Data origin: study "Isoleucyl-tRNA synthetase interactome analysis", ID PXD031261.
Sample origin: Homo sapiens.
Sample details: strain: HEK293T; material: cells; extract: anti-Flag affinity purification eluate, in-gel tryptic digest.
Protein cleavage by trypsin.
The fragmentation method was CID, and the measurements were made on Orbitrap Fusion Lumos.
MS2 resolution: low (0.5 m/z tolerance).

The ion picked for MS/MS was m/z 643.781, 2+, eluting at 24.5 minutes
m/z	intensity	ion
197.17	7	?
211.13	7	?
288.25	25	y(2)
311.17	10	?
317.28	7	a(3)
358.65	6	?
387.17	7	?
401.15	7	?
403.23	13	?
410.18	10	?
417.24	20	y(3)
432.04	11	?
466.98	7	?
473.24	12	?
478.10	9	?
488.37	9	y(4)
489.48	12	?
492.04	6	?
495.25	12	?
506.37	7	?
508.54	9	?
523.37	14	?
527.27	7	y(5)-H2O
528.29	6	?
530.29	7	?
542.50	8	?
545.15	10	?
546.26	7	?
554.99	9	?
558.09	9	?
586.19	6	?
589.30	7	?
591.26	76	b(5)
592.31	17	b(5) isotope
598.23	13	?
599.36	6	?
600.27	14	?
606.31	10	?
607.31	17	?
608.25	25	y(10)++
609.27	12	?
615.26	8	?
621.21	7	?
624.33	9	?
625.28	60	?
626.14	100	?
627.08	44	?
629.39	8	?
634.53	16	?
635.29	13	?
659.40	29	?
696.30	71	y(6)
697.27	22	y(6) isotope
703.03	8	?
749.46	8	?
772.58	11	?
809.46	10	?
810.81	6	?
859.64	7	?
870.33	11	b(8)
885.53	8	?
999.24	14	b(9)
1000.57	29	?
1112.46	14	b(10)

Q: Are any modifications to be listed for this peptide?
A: Yes. On the peptide: carbamidomethylation on C3, oxidation on M4 and trioxidation on C6.

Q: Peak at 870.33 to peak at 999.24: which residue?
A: It works out to 128.91, which fits glutamate (E) (residue mass 129.04).

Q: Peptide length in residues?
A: Its length is 11 residues.

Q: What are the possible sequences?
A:
* ALC(+57.02)M(+15.99)VC(+47.98)GAEIR, probability 90%

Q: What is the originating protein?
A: Spindlin interactor and repressor of chromatin-binding protein (SPINDOC, Q9BUA3), residues 89 to 99.

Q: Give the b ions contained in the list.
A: b5, b8, b9 and b10.